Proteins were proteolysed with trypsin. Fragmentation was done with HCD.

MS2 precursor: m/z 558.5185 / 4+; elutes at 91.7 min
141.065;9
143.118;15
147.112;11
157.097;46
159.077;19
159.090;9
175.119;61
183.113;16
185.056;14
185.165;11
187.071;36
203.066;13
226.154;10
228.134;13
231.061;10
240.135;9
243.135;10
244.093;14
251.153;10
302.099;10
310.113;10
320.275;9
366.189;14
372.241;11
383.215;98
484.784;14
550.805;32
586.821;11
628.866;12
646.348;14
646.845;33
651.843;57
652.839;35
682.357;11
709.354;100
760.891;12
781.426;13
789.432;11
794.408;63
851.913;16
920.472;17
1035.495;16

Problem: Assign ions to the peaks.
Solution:
y1 175.119
y3 383.215
y6 682.357
y7 781.426
y9++ 550.805
y11++ 651.843
y12++ 709.354
y14++ 794.408
y15++ 851.913
b2 157.097
b3 228.134
y3-NH3 366.189
int. AD-CO 159.077
int. AD 187.071
int. DD-CO 203.066
int. DD 231.061
int. GAD 244.093
int. ADD 302.099

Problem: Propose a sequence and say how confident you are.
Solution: VGADDADGIDMAYRVLADHAR [confident]

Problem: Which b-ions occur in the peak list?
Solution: b2 and b3.

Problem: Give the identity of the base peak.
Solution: m/z 709.354 is labelled y12++, which refers to the last 12 residues (DMAYRVLADHAR), charge 2+.

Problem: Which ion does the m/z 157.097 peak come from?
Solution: For m/z 157.097, the assignment is b2: the first 2 residues (VG), charge 1+.

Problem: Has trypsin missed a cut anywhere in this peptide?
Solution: After R14; 1 in total.